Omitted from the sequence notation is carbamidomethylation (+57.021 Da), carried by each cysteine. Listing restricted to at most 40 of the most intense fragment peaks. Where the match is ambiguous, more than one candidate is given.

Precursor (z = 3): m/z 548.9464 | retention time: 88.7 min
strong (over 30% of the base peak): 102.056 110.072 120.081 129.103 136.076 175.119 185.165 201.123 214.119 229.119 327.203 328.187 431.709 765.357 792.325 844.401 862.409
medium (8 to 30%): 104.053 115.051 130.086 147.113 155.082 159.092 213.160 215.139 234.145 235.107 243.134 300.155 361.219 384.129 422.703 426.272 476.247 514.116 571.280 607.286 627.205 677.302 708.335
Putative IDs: {"[Carbamyl]-AVLVDLEPGTMDSVR": "99%"}
PTMs: carbamylation on the N-terminus
Elemental formula: C69H117N19O25S
Theoretical neutral mass: 1643.8189 Da
Explained intensity: 64%
Bonds covered: 11 of 14
Residues the ladder does not order: D5-E7, S13-V14
Matched peaks: 862.409 y8 | 214.119 b2 | 327.203 b3 | 175.119 y1 | 431.709 y8(2+) | 201.123 internal DL-28 | 765.357 y7 | 328.187 internal LVD | 185.165 internal VL-28 | 102.056 immonium E | 229.119 internal DL | 844.401 y8-18 | 243.134 internal LE | 104.053 immonium M | 215.139 internal LE-28 | 476.247 y4 | 361.219 y3 | 422.703 y8-18(2+) | 213.160 internal VL | 115.051 b1 | 155.082 internal PG | 708.335 y6 | 426.272 b4 | 607.286 y5

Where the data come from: Taxon: Homo sapiens. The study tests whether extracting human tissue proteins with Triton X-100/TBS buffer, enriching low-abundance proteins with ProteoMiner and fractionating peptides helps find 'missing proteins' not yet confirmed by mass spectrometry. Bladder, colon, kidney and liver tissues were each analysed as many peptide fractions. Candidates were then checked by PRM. Experimental condition: material: kidney tissue; method: LC-MS/MS, Q Exactive HF. Digested with trypsin. The spectra were recorded with HCD fragmentation.